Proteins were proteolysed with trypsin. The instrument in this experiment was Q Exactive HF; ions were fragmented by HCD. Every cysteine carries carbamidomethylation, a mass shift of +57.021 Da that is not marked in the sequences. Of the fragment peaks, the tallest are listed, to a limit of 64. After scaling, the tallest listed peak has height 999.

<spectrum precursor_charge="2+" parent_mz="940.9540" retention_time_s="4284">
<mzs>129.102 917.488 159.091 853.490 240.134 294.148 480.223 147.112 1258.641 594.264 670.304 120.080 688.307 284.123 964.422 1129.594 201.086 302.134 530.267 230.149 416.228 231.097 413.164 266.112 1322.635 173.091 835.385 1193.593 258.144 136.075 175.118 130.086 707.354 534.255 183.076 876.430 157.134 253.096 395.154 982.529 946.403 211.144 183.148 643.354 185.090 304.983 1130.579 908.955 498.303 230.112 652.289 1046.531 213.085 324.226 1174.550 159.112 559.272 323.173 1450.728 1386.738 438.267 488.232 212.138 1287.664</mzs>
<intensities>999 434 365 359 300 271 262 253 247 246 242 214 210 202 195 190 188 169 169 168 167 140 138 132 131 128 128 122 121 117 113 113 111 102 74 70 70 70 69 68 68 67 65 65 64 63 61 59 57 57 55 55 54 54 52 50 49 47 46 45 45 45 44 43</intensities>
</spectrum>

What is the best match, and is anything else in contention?
EATEKEFEPLLNWM(ox)K (confidence 99%)

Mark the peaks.
y1-H2O (129.102); y7 (917.488); imm. W (159.091); y7-CH4SO (853.490); EK-H2O internal (240.134); y2 (294.148); y3 (480.223); y1 (147.112); y10-CH4SO (1258.641); y4 (594.264); b6-H2O (670.304); imm. F (120.080); b6 (688.307); b3-H2O (284.123); b8 (964.422); y9-CH4SO (1129.594); b2 (201.086); b3 (302.134); y4-CH4SO (530.267); y2-CH4SO (230.149); y3-CH4SO (416.228); TE internal (231.097); b4-H2O (413.164); y10 (1322.635); a2 (173.091); b7 (835.385); y9 (1193.593); EK internal (258.144); y1-NH3 (130.086); y5 (707.354); EKEF internal (534.255); b2-H2O (183.076); y14^2 (876.430); y8-CH4SO (982.529); b8-H2O (946.403); PL internal (211.144); PL-CO internal (183.148); y5-CH4SO (643.354); precursor-CH4SO^2 (908.955); y8 (1046.531); TE-H2O internal (213.085); PLL internal (324.226); b10 (1174.550); b5 (559.272); y11 (1450.728); y11-CH4SO (1386.738); PLLN internal (438.267); TEKE internal (488.232); b11 (1287.664)

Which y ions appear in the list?
y1, y2, y3, y4, y5, y7, y8, y9, y10, y11 and y14.

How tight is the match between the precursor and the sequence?
Calculated m/z 940.9586 implies an error of -4.9 ppm.

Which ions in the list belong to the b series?
b2, b3, b5, b6, b7, b8, b10 and b11.

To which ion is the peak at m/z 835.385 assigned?
At m/z 835.385: b7, corresponding to the first 7 residues (EATEKEF), charge 1+.